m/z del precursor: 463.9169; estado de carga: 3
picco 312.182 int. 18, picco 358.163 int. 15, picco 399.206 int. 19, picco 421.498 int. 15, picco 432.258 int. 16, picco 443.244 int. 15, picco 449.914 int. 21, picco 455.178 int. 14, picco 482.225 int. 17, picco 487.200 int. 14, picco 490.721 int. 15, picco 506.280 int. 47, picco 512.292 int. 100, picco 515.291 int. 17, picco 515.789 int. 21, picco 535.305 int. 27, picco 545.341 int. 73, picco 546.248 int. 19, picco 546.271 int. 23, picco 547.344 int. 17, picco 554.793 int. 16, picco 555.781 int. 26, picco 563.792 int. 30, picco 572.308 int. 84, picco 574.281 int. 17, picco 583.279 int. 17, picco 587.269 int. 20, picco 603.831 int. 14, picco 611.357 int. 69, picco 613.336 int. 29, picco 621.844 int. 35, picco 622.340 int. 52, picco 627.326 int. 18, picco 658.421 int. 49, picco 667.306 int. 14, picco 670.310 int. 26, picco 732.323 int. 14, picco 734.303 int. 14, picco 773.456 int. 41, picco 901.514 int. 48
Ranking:
  FVNQQDILEKR - 0.90
Backbone bonds with an ion: 8 of 10 | Order not fixed by the main ion series: E9-R11
Peak assignments:
picco 312.182 int. 18 (?), picco 358.163 int. 15 (?), picco 399.206 int. 19 (?), picco 421.498 int. 15 (?), picco 432.258 int. 16 (y3), picco 443.244 int. 15 (?), picco 449.914 int. 21 (?), picco 455.178 int. 14 (?), picco 482.225 int. 17 (?), picco 487.200 int. 14 (?), picco 490.721 int. 15 (?), picco 506.280 int. 47 (y8-H2O(2+)), picco 512.292 int. 100 (?), picco 515.291 int. 17 (y8(2+)), picco 515.789 int. 21 (y8(2+) iso1), picco 535.305 int. 27 (?), picco 545.341 int. 73 (y4), picco 546.248 int. 19 (?), picco 546.271 int. 23 (?), picco 547.344 int. 17 (?), picco 554.793 int. 16 (?), picco 555.781 int. 26 (?), picco 563.792 int. 30 (y9-NH3(2+)), picco 572.308 int. 84 (y9(2+)), picco 574.281 int. 17 (?), picco 583.279 int. 17 (?), picco 587.269 int. 20 (?), picco 603.831 int. 14 (?), picco 611.357 int. 69 (?), picco 613.336 int. 29 (y10-NH3(2+)), picco 621.844 int. 35 (y10(2+)), picco 622.340 int. 52 (y10(2+) iso1), picco 627.326 int. 18 (?), picco 658.421 int. 49 (y5), picco 667.306 int. 14 (?), picco 670.310 int. 26 (?), picco 732.323 int. 14 (b6), picco 734.303 int. 14 (?), picco 773.456 int. 41 (y6), picco 901.514 int. 48 (y7)

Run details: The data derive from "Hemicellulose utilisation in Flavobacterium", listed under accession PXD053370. Sample organism: Flavobacterium sp. F52. Sample conditions: strain: DSM2064 (UW101); material: whole cells; medium: minimal A medium with xyloglucan. The peptides come from proteins digested with trypsin. Spectra from Orbitrap Fusion.